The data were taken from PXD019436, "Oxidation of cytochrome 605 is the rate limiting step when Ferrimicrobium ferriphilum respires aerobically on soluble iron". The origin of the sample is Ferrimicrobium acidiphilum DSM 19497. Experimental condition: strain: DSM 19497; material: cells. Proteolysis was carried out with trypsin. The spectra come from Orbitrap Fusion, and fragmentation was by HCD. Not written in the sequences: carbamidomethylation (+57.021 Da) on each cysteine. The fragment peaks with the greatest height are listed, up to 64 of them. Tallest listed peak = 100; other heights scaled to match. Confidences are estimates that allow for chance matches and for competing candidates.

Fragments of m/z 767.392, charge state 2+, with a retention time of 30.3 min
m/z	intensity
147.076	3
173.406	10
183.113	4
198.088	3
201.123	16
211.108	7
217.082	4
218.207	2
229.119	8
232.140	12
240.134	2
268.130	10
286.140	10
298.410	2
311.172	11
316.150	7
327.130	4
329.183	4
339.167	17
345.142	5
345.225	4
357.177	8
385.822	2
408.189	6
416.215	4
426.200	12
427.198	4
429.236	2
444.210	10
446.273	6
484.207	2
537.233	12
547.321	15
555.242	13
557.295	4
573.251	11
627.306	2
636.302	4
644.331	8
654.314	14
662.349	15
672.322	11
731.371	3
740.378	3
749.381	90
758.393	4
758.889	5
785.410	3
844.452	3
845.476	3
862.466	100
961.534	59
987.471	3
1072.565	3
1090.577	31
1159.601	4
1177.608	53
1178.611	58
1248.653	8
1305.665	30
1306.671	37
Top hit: Q[Deamidated]VGASEVISDTTIGR (firm)
PTMs: deamidation on Q1 | Chemical formula: C63H108N18O26 | Calculated monoisotopic mass: 1532.7682 Da | Bonds covered: 12 of 14 | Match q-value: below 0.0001 | Order not shown by the fragments: Q1-V2, G14-R15
Peak identities:
201.123: a2
211.108: b2-H2O
217.082: int. SE
229.119: b2
232.140: y2
268.130: b3-H2O
286.140: b3
316.150: int. SEV
329.183: a4
339.167: b4-H2O
345.142: int. GASE
345.225: y3
357.177: b4
416.215: a5
426.200: b5-H2O
429.236: int. SEVI
444.210: b5
446.273: y4
547.321: y5
555.242: b6-H2O
573.251: b6
644.331: a7
654.314: b7-H2O
662.349: y6
672.322: b7
731.371: y7-H2O
749.381: y7
758.393: prec-H2O^2
758.889: prec-H2O^2+i
785.410: b8
844.452: y8-H2O
862.466: y8
961.534: y9
987.471: b10
1072.565: y10-H2O
1090.577: y10
1159.601: y11-H2O
1177.608: y11
1178.611: y11+i
1248.653: y12
1305.665: y13
1306.671: y13+i